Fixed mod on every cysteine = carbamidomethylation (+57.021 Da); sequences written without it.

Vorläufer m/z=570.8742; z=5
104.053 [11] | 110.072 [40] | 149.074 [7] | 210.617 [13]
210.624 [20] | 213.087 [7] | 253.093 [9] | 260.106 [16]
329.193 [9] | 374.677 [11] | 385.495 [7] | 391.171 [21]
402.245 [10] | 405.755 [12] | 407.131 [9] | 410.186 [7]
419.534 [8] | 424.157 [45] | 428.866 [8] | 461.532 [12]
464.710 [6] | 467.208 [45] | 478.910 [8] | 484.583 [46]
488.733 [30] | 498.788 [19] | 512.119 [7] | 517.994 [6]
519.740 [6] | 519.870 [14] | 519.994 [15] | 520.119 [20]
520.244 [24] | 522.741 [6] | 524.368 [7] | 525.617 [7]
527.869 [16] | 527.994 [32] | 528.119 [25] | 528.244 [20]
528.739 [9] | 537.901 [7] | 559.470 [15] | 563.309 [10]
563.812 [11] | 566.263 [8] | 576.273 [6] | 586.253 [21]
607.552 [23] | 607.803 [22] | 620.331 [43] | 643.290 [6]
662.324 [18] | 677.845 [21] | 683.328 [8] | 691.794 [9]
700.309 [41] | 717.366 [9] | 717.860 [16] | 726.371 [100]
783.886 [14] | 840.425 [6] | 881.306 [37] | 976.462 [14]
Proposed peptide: NGHDPGRGHQDLDPDNEGELRHTRK (0.90)
Modifications: none | Monoisotopic mass: 2849.3302 Da | Precursor error: +1.6 ppm | Bond coverage: 11 of 24 | Protein match: Zinc transporter ZIP10 (SLC39A10, Q9ULF5) | Position in protein: 286-310 | Protein's organism: Homo sapiens | Neutral mass: 2849.335 Da
Fragment annotation:
405.755  y6++
498.788  y8++
563.309  y9++
620.331  y10++
677.845  y11++
726.371  y12++
484.583  y12+++
783.886  y13++
840.425  y14++
424.157  b4
464.710  b9++
528.739  b10++
586.253  b11++
391.171  b11+++
428.866  b12+++
700.309  b13++
467.208  b13+++
537.901  b15+++
717.366  y12-H2O++
717.860  y12-NH3++
407.131  b4-NH3
691.794  b13-NH3++
213.087  internal-DP
253.093  internal-HD
110.072  Imm-H
563.812  y9++ isotope

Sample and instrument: The sample is from Homo sapiens. Sample details: strain: U2OS; material: cells; method: Q Exactive HF. Digest: trypsin. The fragments were produced by HCD.